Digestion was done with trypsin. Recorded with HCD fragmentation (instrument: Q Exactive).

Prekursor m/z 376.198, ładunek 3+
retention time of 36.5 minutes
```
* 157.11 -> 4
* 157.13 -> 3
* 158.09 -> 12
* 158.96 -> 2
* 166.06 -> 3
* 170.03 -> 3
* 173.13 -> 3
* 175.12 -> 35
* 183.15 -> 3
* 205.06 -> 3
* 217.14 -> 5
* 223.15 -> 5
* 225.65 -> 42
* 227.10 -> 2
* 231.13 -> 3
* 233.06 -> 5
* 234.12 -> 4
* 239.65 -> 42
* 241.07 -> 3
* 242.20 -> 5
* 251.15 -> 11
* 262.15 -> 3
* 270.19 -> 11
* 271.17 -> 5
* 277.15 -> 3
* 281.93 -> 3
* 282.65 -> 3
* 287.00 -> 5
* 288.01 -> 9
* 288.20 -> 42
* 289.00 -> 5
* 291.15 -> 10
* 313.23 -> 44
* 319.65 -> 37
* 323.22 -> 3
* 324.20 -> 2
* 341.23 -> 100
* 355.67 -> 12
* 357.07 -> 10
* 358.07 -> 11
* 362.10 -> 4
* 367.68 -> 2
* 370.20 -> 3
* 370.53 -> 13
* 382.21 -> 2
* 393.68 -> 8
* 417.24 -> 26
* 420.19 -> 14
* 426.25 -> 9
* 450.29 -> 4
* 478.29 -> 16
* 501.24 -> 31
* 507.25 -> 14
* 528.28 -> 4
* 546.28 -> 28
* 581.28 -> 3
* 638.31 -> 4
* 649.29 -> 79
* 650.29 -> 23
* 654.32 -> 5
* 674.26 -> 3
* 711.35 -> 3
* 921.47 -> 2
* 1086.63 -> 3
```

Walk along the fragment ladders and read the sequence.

Neutral mass 1125.572 Da (precursor m/z 376.198, 3+).

We read the y series from the C-terminus, starting from water plus a proton (19.018):
y1 175.12: +156.10 = R
y2 288.20: +113.08 = L/I
y3 417.24: +129.04 = E
y4 546.28: +129.04 = E
y5 649.29: +103.01 = C
What is left from the last y ion to MH+: 477.29 = an unread stretch

b ions, from the N-terminus, starting at a proton (1.007):
b2 270.19: +269.18 = maybe L/I + R; order not shown
b3 341.23: +71.04 = A
b4 478.29: +137.06 = H

Result: {269.18}AHCEELR, incomplete where a mass is shown. Any L could be I.

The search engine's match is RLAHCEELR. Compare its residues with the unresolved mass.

The gap of 269.18 is RL, calculated 269.185.
Its calculated mass is 1125.571 Da, and the precursor gives 1125.572.

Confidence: 0.99
Marked peaks: y1 = 175.12; y2 = 288.20; y3 = 417.24; y4 = 546.28; y5 = 649.29; y6^2 = 393.68; b2 = 270.19; b3 = 341.23; b4 = 478.29; b4^2 = 239.65; b5^2 = 291.15; b6^2 = 355.67; b7^2 = 420.19; y1-H2O = 157.11; y1-NH3 = 158.09; y2-NH3 = 271.17; y4-H2O = 528.28; b3-H2O = 323.22; b3-NH3 = 324.20; b4-NH3^2 = 231.13; a2 = 242.20; a3 = 313.23; a4 = 450.29; precursor-H2O^3 = 370.20; internal CE-CO = 205.06; internal CE = 233.06; internal CEE = 362.10